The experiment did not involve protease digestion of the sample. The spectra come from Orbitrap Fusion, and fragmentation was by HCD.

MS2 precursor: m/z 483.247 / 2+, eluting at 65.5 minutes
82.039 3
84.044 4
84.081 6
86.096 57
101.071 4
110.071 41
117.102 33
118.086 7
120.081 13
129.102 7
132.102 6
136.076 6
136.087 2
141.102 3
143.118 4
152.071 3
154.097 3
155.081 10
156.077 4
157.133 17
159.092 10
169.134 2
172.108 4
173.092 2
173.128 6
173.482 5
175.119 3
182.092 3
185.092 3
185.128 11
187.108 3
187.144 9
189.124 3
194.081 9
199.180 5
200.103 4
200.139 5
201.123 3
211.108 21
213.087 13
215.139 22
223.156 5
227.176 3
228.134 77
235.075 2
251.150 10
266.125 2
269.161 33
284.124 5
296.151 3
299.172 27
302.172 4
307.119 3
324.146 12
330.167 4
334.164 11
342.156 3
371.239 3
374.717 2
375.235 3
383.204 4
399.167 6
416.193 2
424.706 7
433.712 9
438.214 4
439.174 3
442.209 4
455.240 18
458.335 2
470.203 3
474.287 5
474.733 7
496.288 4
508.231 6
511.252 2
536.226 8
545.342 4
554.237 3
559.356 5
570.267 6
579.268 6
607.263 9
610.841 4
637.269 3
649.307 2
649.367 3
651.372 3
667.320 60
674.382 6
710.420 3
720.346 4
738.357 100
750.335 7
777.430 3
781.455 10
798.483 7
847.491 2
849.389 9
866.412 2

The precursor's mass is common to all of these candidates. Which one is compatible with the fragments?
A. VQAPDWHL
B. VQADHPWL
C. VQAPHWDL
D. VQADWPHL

Final answer: A, VQAPDWHL.

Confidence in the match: 99%
Explained peaks: 84.044 -> Q-NH3 immonium; 86.096 -> L/I immonium; 101.071 -> Q immonium; 110.071 -> H immonium; 132.102 -> y1; 159.092 -> W immonium; 172.108 -> internal QA-CO; 185.092 -> internal PD-CO; 200.103 -> internal QA; 200.139 -> a2; 211.108 -> b2-NH3; 213.087 -> internal PD; 228.134 -> b2; 251.150 -> y2-H2O; 269.161 -> y2; 284.124 -> internal APD; 296.151 -> internal WH-CO; 299.172 -> b3; 324.146 -> internal WH; 334.164 -> y5++; 399.167 -> internal PDW; 424.706 -> y7-H2O++; 433.712 -> y7++; 439.174 -> internal DWH; 455.240 -> y3; 470.203 -> internal APDW; 474.733 -> prec-NH3++; 511.252 -> b5; 536.226 -> internal PDWH; 570.267 -> y4; 649.307 -> y5-H2O; 667.320 -> y5; 720.346 -> y6-H2O; 738.357 -> y6; 849.389 -> y7-NH3; 866.412 -> y7